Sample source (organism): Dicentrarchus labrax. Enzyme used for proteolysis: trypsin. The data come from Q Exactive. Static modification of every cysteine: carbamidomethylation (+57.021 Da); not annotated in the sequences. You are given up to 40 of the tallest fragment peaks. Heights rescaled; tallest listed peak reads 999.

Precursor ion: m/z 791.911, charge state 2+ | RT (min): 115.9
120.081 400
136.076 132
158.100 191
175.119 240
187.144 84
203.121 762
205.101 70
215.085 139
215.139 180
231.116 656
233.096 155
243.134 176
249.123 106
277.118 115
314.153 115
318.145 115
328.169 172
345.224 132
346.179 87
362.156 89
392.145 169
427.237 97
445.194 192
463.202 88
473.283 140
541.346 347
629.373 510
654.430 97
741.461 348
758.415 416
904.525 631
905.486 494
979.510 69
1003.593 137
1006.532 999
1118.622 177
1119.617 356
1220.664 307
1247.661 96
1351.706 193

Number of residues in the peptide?
Residue count: 14.

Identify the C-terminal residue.
Arginine, i.e. R.

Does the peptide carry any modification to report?
No modifications to list.

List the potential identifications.
STFEDVYSLPVGIR
Conf.: 99%

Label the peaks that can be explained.
immonium F 120.081 | immonium Y 136.076 | y1 175.119 | b3-H2O 318.145 | y3 345.224 | internal FED 392.145 | y5 541.346 | y6 654.430 | y7 741.461 | y8 904.525 | y9 1003.593 | y10 1118.622 | y11 1247.661
Probably co-isolated: MVMTLTFEGVQAVR (2+, m/z 791.41): b2 231.116 | b3 362.156 | b4 463.202 | y4 473.283 | y6 629.373 | y7 758.415 | y8 905.486 | y9 1006.532 | y10 1119.617 | y11 1220.664 | y12 1351.706